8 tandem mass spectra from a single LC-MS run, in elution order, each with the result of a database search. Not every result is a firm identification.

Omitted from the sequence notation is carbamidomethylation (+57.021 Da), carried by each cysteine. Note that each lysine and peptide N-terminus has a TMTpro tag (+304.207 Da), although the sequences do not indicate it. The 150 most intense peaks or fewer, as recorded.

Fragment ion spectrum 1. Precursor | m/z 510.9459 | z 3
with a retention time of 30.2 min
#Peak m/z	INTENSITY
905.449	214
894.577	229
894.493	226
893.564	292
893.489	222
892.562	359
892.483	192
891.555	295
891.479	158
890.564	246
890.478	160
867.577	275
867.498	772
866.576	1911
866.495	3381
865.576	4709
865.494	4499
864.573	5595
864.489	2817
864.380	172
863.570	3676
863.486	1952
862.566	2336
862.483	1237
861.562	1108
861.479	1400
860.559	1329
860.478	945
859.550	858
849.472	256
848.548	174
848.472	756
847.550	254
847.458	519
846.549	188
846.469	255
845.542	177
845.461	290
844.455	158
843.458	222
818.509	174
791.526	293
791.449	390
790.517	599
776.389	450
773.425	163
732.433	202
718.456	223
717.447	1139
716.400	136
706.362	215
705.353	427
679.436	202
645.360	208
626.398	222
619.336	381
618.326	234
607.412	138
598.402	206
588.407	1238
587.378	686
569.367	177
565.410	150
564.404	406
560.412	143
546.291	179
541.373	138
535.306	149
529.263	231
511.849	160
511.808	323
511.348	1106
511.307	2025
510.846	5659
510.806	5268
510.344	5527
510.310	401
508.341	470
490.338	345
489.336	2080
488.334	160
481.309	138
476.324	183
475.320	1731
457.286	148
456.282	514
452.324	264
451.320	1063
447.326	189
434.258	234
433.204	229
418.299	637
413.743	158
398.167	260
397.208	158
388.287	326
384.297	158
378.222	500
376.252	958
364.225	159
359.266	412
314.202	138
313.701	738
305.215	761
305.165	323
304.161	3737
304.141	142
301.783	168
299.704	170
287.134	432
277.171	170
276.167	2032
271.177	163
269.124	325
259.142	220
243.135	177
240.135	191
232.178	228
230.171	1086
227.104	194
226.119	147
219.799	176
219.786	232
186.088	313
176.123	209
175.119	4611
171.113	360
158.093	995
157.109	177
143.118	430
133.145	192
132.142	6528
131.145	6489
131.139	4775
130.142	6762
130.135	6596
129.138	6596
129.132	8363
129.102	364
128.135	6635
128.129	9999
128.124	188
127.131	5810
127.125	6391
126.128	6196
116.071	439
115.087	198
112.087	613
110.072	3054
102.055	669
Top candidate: LAHEASGVADTR
ID confidence: 0.99
Chemical formula: C58[13C]7H108N18[15N]2O22 | Monoisotopic mass: 1529.8123 Da | Error: +2.4 ppm | Stretches of unproven order: G7-V8, A9-D10
Explained peaks: 102.055 (immonium E), 110.072 (immonium H), 112.087 (immonium R-NH3), 126.128 (reporter ion), 127.125 (reporter ion), 127.131 (reporter ion), 128.124 (reporter ion), 128.129 (reporter ion), 128.135 (reporter ion), 129.132 (reporter ion), 129.138 (reporter ion), 130.135 (reporter ion), 130.142 (reporter ion), 131.139 (reporter ion), 131.145 (reporter ion), 132.142 (reporter ion), 133.145 (reporter ion), 157.109 (y1-H2O), 158.093 (y1-NH3), 175.119 (y1), 176.123 (y1 13C), 259.142 (y2-NH3), 276.167 (y2), 277.171 (y2 13C), 305.215 (whole tag), 313.701 (b3++), 314.202 (b3++ 13C), 378.222 (b4++), 413.743 (b5++), 418.299 (b1), 489.336 (b2), 490.338 (b2 13C), 535.306 (b8++), 598.402 (a3), 618.326 (y6), 626.398 (b3), 705.353 (y7), 706.362 (y7 13C), 776.389 (y8)

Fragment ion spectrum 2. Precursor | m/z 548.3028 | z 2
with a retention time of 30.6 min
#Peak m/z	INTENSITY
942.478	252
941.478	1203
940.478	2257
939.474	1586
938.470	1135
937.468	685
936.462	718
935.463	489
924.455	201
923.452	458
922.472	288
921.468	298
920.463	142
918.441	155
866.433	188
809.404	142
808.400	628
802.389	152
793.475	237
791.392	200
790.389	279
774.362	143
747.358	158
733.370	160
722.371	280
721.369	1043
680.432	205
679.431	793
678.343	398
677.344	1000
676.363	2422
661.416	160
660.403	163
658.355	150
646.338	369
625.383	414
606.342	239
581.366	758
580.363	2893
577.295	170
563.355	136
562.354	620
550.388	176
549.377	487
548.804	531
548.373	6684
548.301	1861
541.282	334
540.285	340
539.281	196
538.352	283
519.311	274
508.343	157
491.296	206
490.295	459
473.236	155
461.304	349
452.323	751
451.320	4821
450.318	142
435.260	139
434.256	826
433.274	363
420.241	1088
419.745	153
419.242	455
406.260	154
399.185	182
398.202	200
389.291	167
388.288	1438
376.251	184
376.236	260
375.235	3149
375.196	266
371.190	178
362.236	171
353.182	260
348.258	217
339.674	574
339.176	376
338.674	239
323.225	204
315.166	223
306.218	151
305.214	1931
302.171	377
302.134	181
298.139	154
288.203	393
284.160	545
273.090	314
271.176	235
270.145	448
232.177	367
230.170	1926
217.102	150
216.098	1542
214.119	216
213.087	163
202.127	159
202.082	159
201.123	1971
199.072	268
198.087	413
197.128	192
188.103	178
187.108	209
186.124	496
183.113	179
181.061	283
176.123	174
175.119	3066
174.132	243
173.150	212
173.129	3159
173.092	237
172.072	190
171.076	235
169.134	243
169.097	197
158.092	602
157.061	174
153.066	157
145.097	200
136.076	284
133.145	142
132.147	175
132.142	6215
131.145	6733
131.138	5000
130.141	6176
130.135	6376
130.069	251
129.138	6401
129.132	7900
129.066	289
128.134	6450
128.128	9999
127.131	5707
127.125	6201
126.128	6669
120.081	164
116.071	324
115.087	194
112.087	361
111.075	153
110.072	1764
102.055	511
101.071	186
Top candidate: DVSDSIR
ID confidence: 0.99
Chemical formula: C39[13C]7H79N11[15N]2O17 | Monoisotopic mass: 1094.5892 Da | Error: +1.6 ppm | Stretches of unproven order: none
Explained peaks: 112.087 (immonium R-NH3), 126.128 (reporter ion), 127.125 (reporter ion), 127.131 (reporter ion), 128.128 (reporter ion), 128.134 (reporter ion), 129.132 (reporter ion), 129.138 (reporter ion), 130.135 (reporter ion), 130.141 (reporter ion), 131.138 (reporter ion), 131.145 (reporter ion), 132.142 (reporter ion), 132.147 (reporter ion), 133.145 (reporter ion), 158.092 (y1-NH3), 175.119 (y1), 176.123 (y1 13C), 271.176 (y2-NH3), 288.203 (y2), 302.134 (int(VSD)), 305.214 (whole tag), 306.218 (whole tag 13C), 375.235 (y3), 376.236 (y3 13C), 420.241 (b1), 473.236 (y4-NH3), 519.311 (b2), 548.301 (parent++), 548.804 (parent++ 13C), 577.295 (y5), 606.342 (b3), 658.355 (y6-H2O), 676.363 (y6), 721.369 (b4), 722.371 (b4 13C), 790.389 (b5-H2O), 791.392 (b5-H2O 13C), 808.400 (b5), 809.404 (b5 13C)

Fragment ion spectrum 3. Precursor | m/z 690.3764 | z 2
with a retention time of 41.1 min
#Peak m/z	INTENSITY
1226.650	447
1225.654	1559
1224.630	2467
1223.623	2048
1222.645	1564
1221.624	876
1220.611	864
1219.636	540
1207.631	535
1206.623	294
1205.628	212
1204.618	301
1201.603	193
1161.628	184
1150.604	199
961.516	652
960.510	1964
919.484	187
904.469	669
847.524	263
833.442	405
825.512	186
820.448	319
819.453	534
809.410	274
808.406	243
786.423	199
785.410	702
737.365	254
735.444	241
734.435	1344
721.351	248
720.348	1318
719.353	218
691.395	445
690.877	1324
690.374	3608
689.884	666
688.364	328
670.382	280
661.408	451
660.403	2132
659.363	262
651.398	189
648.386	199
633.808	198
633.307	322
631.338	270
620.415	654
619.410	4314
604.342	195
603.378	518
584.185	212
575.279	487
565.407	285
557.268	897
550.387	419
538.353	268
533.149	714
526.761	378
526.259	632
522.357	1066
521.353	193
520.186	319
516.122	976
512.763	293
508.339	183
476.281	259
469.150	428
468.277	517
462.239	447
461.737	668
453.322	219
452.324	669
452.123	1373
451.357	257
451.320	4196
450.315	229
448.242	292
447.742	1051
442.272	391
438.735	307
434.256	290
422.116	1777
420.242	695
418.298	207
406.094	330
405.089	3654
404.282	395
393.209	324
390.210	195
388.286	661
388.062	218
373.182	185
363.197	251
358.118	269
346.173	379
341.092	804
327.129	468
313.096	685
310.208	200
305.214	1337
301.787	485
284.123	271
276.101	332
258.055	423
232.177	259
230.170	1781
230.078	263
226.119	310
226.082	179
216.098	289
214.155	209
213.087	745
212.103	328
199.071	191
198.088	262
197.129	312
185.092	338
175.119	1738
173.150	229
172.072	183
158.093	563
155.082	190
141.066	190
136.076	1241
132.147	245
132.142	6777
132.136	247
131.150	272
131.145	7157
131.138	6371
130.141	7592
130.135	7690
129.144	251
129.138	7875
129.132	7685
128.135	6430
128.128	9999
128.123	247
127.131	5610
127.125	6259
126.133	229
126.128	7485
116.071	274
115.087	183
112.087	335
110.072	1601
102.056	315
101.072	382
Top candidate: DANDLAISTR
ID confidence: 0.90
Chemical formula: C51[13C]7H99N15[15N]2O21 | Monoisotopic mass: 1378.7377 Da | Error: +0.4 ppm | Source protein: K Homology domain-containing protein (At1g14170, A0A178W8B4) | Stretches of unproven order: A2-D4, L5-A6, S8-T9
Explained peaks: 112.087 (immonium R-NH3), 126.128 (reporter ion), 126.133 (reporter ion), 127.125 (reporter ion), 127.131 (reporter ion), 128.123 (reporter ion), 128.128 (reporter ion), 128.135 (reporter ion), 129.132 (reporter ion), 129.138 (reporter ion), 129.144 (reporter ion), 130.135 (reporter ion), 130.141 (reporter ion), 131.138 (reporter ion), 131.145 (reporter ion), 131.150 (reporter ion), 132.136 (reporter ion), 132.142 (reporter ion), 132.147 (reporter ion), 158.093 (y1-NH3), 175.119 (y1), 305.214 (whole tag), 346.173 (y3-NH3), 363.197 (y3), 420.242 (b1), 476.281 (y4), 660.403 (y6), 661.408 (y6 13C), 690.374 (parent++), 690.877 (parent++ 13C), 720.348 (b4), 721.351 (b4 13C), 904.469 (b6), 960.510 (y9), 961.516 (y9 13C)

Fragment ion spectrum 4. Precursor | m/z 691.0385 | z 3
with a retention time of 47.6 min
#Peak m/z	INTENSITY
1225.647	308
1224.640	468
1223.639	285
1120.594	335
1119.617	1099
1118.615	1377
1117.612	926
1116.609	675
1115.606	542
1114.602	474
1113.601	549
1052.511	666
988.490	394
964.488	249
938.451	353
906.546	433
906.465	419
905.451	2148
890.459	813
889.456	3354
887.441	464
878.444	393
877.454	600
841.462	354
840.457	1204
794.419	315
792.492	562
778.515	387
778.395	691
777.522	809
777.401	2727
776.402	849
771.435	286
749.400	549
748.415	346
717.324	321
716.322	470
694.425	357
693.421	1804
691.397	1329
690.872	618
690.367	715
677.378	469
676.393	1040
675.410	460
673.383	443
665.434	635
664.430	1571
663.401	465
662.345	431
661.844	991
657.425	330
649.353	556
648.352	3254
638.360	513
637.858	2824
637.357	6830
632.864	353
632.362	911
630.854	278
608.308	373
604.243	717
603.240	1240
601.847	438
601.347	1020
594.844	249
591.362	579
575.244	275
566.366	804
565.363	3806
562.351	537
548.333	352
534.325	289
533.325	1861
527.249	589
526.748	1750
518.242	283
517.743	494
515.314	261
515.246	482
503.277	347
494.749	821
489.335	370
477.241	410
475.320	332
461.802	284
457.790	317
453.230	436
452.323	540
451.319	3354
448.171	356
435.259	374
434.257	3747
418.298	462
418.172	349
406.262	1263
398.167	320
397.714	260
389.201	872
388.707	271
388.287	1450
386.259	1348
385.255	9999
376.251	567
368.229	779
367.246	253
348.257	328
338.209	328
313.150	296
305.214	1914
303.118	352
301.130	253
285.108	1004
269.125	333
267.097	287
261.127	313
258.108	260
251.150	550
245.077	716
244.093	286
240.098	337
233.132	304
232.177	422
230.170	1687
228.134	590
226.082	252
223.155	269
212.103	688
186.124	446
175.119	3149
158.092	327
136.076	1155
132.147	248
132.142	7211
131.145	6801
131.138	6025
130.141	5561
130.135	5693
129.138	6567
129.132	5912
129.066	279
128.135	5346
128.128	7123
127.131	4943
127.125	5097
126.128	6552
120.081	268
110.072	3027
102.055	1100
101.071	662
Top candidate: EVDEQM(ox)INVQNK
ID confidence: 0.50
Other possibilities: EVDEQM(ox)LNVQNK - 0.50
Leucine and isoleucine cannot be told apart here.
Explained peaks for the leading candidate: 101.071 (immonium Q), 102.055 (immonium E), 126.128 (reporter ion), 127.125 (reporter ion), 127.131 (reporter ion), 128.128 (reporter ion), 128.135 (reporter ion), 129.132 (reporter ion), 129.138 (reporter ion), 130.135 (reporter ion), 130.141 (reporter ion), 131.138 (reporter ion), 131.145 (reporter ion), 132.142 (reporter ion), 132.147 (reporter ion), 305.214 (whole tag), 406.262 (a1), 434.257 (b1), 435.259 (b1 13C), 451.319 (y1), 452.323 (y1 13C), 515.314 (b2-H2O), 533.325 (b2), 534.325 (b2 13C), 548.333 (y2-NH3), 565.363 (y2), 566.366 (y2 13C), 648.352 (b3), 649.353 (b3 13C), 675.410 (y3-H2O), 676.393 (y3-NH3), 693.421 (y3), 694.425 (y3 13C), 749.400 (a4), 777.401 (b4), 792.492 (y4), 877.454 (a5), 887.441 (b5-H2O), 905.451 (b5), 988.490 (b6-CH4SO)

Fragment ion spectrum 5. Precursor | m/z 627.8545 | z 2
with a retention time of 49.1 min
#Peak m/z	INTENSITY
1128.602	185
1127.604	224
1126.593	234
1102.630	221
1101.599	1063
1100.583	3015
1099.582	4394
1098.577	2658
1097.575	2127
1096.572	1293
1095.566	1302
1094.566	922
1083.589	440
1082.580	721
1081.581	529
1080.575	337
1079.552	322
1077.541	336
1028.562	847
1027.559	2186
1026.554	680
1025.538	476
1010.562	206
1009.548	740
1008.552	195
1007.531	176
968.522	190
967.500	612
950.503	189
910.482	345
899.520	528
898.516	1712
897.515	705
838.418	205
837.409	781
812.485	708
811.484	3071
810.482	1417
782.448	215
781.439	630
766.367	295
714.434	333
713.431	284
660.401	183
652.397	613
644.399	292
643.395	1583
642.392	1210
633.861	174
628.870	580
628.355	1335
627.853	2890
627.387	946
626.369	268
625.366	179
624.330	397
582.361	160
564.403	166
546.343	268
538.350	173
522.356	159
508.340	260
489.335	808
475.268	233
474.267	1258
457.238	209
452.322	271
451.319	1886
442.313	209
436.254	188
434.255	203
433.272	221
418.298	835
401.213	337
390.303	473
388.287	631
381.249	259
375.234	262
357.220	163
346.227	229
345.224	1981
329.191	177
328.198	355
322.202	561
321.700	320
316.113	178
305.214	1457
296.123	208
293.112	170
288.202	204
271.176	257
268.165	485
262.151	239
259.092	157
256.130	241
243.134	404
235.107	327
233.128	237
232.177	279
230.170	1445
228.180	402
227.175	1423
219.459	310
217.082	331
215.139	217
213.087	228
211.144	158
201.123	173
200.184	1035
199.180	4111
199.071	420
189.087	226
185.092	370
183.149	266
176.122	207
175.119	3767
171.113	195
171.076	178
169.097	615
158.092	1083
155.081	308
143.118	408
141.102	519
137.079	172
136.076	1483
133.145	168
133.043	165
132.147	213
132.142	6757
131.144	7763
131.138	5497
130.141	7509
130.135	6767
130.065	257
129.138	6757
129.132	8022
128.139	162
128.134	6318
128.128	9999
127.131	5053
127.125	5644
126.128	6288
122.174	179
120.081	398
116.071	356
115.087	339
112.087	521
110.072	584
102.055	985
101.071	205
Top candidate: IAYEEGIR
ID confidence: 0.99
Chemical formula: C50[13C]7H92N12[15N]2O17 | Monoisotopic mass: 1253.6940 Da | Error: +0.3 ppm | Stretches of unproven order: none
Explained peaks: 102.055 (immonium E), 112.087 (immonium R-NH3), 126.128 (reporter ion), 127.125 (reporter ion), 127.131 (reporter ion), 128.128 (reporter ion), 128.134 (reporter ion), 128.139 (reporter ion), 129.132 (reporter ion), 129.138 (reporter ion), 130.135 (reporter ion), 130.141 (reporter ion), 131.138 (reporter ion), 131.144 (reporter ion), 132.142 (reporter ion), 132.147 (reporter ion), 133.145 (reporter ion), 136.076 (immonium Y), 137.079 (immonium Y 13C), 158.092 (y1-NH3), 175.119 (y1), 176.122 (y1 13C), 271.176 (y2-NH3), 288.202 (y2), 305.214 (whole tag), 316.113 (int(EEG)), 328.198 (y3-NH3), 345.224 (y3), 346.227 (y3 13C), 390.303 (a1), 418.298 (b1), 457.238 (y4-NH3), 474.267 (y4), 475.268 (y4 13C), 489.335 (b2), 627.853 (parent++), 628.355 (parent++ 13C), 652.397 (b3), 766.367 (y6), 781.439 (b4), 782.448 (b4 13C), 837.409 (y7), 838.418 (y7 13C), 910.482 (b5), 967.500 (b6)

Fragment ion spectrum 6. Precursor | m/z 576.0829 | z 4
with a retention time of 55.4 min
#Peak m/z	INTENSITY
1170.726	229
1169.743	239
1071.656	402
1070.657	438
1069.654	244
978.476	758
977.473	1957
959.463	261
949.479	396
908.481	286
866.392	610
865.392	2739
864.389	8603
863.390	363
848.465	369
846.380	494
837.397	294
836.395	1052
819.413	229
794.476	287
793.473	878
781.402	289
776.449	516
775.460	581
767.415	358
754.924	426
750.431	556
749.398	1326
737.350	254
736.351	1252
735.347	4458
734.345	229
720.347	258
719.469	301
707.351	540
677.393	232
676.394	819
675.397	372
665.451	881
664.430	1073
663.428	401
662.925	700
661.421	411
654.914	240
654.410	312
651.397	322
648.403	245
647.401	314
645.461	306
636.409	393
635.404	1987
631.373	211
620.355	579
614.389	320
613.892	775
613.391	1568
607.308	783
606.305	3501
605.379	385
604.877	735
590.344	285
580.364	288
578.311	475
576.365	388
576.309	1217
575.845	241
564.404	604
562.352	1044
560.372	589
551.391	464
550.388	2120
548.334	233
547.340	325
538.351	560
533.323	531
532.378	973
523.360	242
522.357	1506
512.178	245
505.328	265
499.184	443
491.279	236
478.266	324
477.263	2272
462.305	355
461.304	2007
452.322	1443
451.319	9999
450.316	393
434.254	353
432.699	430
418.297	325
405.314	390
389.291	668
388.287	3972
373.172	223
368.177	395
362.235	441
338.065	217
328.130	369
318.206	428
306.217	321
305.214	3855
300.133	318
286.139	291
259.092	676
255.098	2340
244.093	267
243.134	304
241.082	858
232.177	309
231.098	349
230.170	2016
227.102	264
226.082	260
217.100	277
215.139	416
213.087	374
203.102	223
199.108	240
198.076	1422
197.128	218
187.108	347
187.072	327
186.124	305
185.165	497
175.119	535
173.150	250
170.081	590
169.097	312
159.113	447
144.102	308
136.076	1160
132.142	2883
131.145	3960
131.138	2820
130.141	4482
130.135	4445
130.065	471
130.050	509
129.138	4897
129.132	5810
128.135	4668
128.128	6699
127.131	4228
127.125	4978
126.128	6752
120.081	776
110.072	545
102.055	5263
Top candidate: GDEEELVKENVK
ID confidence: 0.99
Chemical formula: C82[13C]21H172N18[15N]6O33 | Monoisotopic mass: 2300.3045 Da | Error: -0.9 ppm | Source protein: Oxygen-evolving enhancer protein 1-1, chloroplastic (PSBO1, P23321) | Stretches of unproven order: none
Explained peaks: 102.055 (immonium E), 126.128 (reporter ion), 127.125 (reporter ion), 127.131 (reporter ion), 128.128 (reporter ion), 128.135 (reporter ion), 129.132 (reporter ion), 129.138 (reporter ion), 130.135 (reporter ion), 130.141 (reporter ion), 131.138 (reporter ion), 131.145 (reporter ion), 132.142 (reporter ion), 215.139 (int(EL-CO)), 226.082 (int(EN-H2O)), 231.098 (int(EE-CO)), 241.082 (int(EE-H2O)), 243.134 (int(EL)), 244.093 (int(EN)), 259.092 (int(EE)), 305.214 (whole tag), 306.217 (whole tag 13C), 362.235 (b1), 451.319 (y1), 452.322 (y1 13C), 477.263 (b2), 478.266 (b2 13C), 532.378 (y2-H2O), 550.388 (y2), 551.391 (y2 13C), 562.352 (int(KE)), 578.311 (a3), 604.877 (y5-NH3++), 605.379 (y5-NH3++ 13C), 606.305 (b3), 607.308 (b3 13C), 613.391 (y5++), 613.892 (y5++ 13C), 614.389 (y5++ 13C2), 645.461 (int(LVK)), 647.401 (y3-NH3), 648.403 (y3-NH3 13C), 654.410 (y6-NH3++), 654.914 (y6-NH3++ 13C), 661.421 (int(VKE)), 662.925 (y6++), 663.428 (y6++ 13C), 664.430 (y3), 676.394 (int(KEN)), 677.393 (int(KEN) 13C), 707.351 (a4), 719.469 (y7++), 735.347 (b4), 736.351 (b4 13C), 737.350 (b4 13C2), 754.924 (b8++), 775.460 (y4-H2O), 776.449 (y4-NH3), 793.473 (y4), 794.476 (y4 13C), 836.395 (a5), 837.397 (a5 13C), 846.380 (b5-H2O), 864.389 (b5), 865.392 (b5 13C), 866.392 (b5 13C2), 949.479 (a6), 959.463 (b6-H2O), 977.473 (b6), 978.476 (b6 13C)

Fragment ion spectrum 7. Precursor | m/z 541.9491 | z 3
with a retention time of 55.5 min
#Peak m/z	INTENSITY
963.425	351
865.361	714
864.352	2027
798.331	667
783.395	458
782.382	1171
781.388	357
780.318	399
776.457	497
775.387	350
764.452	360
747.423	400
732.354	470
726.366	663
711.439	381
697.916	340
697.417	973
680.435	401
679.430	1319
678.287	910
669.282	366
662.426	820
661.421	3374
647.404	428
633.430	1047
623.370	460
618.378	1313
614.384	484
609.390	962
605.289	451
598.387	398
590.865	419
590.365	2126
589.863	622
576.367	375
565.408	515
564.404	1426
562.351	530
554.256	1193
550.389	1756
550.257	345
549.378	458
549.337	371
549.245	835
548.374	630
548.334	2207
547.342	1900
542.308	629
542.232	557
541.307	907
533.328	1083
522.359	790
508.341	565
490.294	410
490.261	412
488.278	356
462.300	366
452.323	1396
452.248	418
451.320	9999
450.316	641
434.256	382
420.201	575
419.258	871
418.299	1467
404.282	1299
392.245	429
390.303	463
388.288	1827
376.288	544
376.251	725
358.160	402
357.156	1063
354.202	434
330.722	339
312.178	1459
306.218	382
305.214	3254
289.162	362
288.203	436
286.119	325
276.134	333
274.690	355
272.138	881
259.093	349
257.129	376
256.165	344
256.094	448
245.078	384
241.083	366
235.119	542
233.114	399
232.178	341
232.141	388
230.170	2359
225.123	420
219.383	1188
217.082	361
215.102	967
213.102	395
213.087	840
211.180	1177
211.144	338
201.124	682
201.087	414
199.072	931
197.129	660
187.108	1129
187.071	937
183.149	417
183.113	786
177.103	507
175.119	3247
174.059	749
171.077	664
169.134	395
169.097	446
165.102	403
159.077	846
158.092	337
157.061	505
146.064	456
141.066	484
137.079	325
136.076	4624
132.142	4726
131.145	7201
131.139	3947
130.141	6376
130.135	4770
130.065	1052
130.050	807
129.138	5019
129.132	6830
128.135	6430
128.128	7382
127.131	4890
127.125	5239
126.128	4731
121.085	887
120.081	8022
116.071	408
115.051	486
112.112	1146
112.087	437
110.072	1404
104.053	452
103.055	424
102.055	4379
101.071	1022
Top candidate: VSGLVGEEEMNR
ID confidence: 0.90
Chemical formula: C61[13C]7H115N17[15N]2O24S | Monoisotopic mass: 1622.8259 Da | Error: -0.2 ppm | Stretches of unproven order: S2-G3, G6-E7
Explained peaks: 102.055 (immonium E), 104.053 (immonium M), 112.087 (immonium R-NH3), 126.128 (reporter ion), 127.125 (reporter ion), 127.131 (reporter ion), 128.128 (reporter ion), 128.135 (reporter ion), 129.132 (reporter ion), 129.138 (reporter ion), 130.135 (reporter ion), 130.141 (reporter ion), 131.139 (reporter ion), 131.145 (reporter ion), 132.142 (reporter ion), 158.092 (y1-NH3), 175.119 (y1), 272.138 (y2-NH3), 289.162 (y2), 305.214 (whole tag), 306.218 (whole tag 13C), 376.288 (a1), 404.282 (b1), 420.201 (y3), 548.334 (b3), 549.245 (y4), 549.337 (b3 13C), 633.430 (a4), 661.421 (b4), 662.426 (b4 13C), 678.287 (y5), 864.352 (y7), 865.361 (y7 13C), 963.425 (y8)

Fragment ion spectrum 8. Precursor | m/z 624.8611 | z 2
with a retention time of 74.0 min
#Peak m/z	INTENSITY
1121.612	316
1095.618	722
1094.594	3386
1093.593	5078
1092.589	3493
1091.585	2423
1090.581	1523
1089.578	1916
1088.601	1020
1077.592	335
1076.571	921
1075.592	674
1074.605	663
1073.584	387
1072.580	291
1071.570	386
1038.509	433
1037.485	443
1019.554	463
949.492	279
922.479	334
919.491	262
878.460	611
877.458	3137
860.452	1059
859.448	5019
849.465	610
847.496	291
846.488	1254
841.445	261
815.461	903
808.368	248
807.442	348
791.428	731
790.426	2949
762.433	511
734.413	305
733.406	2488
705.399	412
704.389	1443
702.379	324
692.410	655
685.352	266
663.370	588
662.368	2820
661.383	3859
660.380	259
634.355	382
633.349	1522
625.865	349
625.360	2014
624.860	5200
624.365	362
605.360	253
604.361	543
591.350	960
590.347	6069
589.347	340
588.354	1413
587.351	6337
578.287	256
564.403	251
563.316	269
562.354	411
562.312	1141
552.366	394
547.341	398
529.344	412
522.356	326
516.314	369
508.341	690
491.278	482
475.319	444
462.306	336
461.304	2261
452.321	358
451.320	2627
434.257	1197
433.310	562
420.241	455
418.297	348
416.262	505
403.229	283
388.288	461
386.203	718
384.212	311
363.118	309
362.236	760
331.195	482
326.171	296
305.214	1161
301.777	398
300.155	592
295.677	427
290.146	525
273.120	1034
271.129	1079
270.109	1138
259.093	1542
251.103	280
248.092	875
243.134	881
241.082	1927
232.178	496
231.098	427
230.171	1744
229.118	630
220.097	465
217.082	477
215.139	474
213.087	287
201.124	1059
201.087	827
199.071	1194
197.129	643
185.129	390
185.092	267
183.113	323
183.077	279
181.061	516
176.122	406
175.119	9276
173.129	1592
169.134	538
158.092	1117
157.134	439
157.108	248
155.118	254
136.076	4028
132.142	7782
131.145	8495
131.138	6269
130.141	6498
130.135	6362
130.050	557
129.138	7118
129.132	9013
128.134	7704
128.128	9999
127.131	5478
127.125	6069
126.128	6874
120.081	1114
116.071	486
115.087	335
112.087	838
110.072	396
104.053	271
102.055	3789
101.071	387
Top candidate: ELDAILDR
ID confidence: 0.99
Chemical formula: C48[13C]7H94N12[15N]2O18 | Monoisotopic mass: 1247.7046 Da | Error: +2.4 ppm | Stretches of unproven order: none
Explained peaks: 102.055 (immonium E), 112.087 (immonium R-NH3), 126.128 (reporter ion), 127.125 (reporter ion), 127.131 (reporter ion), 128.128 (reporter ion), 128.134 (reporter ion), 129.132 (reporter ion), 129.138 (reporter ion), 130.135 (reporter ion), 130.141 (reporter ion), 131.138 (reporter ion), 131.145 (reporter ion), 132.142 (reporter ion), 157.108 (y1-H2O), 158.092 (y1-NH3), 175.119 (y1), 176.122 (y1 13C), 273.120 (y2-NH3), 290.146 (y2), 300.155 (int(LDA)), 305.214 (whole tag), 386.203 (y3-NH3), 403.229 (y3), 434.257 (b1), 516.314 (y4), 547.341 (b2), 587.351 (y5), 588.354 (y5 13C), 624.860 (parent++), 625.360 (parent++ 13C), 625.865 (parent++ 13C2), 662.368 (b3), 663.370 (b3 13C), 685.352 (y6-NH3), 702.379 (y6), 733.406 (b4), 734.413 (b4 13C), 815.461 (y7), 846.488 (b5), 847.496 (b5 13C), 1074.605 (b7)

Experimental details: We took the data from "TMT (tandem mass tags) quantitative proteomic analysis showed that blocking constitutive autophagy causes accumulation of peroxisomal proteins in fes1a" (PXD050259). Species: Arabidopsis thaliana. Conditions of this sample: material: seedlings; medium: MS solid medium. Proteins were cut into peptides with trypsin. Mass spectrometer: Q Exactive HF. Fragmentation method: HCD.